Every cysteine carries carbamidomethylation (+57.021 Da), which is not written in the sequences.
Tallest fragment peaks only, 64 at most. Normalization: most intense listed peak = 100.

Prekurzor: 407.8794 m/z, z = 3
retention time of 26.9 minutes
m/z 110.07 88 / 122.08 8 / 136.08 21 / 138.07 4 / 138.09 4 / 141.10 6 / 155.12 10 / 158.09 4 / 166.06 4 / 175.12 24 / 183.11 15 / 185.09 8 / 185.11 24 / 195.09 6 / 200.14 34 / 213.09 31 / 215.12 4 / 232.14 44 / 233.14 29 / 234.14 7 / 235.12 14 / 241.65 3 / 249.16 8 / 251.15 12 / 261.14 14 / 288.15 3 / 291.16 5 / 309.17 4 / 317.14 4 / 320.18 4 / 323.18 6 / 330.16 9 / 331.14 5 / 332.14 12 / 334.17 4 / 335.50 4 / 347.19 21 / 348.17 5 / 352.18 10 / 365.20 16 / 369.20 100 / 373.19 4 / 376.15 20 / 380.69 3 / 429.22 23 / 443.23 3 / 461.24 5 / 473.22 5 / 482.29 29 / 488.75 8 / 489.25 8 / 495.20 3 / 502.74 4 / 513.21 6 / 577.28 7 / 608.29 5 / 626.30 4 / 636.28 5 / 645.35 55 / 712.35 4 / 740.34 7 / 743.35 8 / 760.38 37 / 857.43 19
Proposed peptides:
1. NLHPDYIHGR (99%)
Chemical formula: C54H80N18O15
Theoretical neutral mass: 1220.6051 Da
Intensity explained: 78%
Cleavages seen: 7 of 9
Taxon: Homo sapiens
Order taken from the database: N1-H3
Ions assigned:
m/z 110.07 88 immonium H / 122.08 8 ? / 136.08 21 immonium Y / 138.07 4 ? / 138.09 4 ? / 141.10 6 ? / 155.12 10 ? / 158.09 4 y1-NH3+ / 166.06 4 ? / 175.12 24 y1+ / 183.11 15 ? / 185.09 8 PD-CO internal / 185.11 24 y3++ / 195.09 6 HG internal / 200.14 34 a2+ / 213.09 31 PD internal / 215.12 4 y2-NH3+ / 232.14 44 y2+ / 233.14 29 ? / 234.14 7 ? / 235.12 14 HP internal / 241.65 3 y4++ / 249.16 8 ? / 251.15 12 LH internal / 261.14 14 ? / 288.15 3 ? / 291.16 5 ? / 309.17 4 ? / 317.14 4 ? / 320.18 4 ? / 323.18 6 y5++ / 330.16 9 ? / 331.14 5 ? / 332.14 12 ? / 334.17 4 ? / 335.50 4 ? / 347.19 21 b3-H2O+ / 348.17 5 b3-NH3+ / 352.18 10 y3-NH3+ / 365.20 16 b3+ / 369.20 100 y3+ / 373.19 4 ? / 376.15 20 PDY internal / 380.69 3 y6++ / 429.22 23 y7++ / 443.23 3 ? / 461.24 5 ? / 473.22 5 ? / 482.29 29 y4+ / 488.75 8 y8-H2O++ / 489.25 8 y8-H2O++ isotope / 495.20 3 ? / 502.74 4 ? / 513.21 6 HPDY internal / 577.28 7 b5+ / 608.29 5 ? / 626.30 4 PDYIH internal / 636.28 5 ? / 645.35 55 y5+ / 712.35 4 a6+ / 740.34 7 b6+ / 743.35 8 y6-NH3+ / 760.38 37 y6+ / 857.43 19 y7+

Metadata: The biological material was derived from Homo sapiens. Fragmentation method: HCD.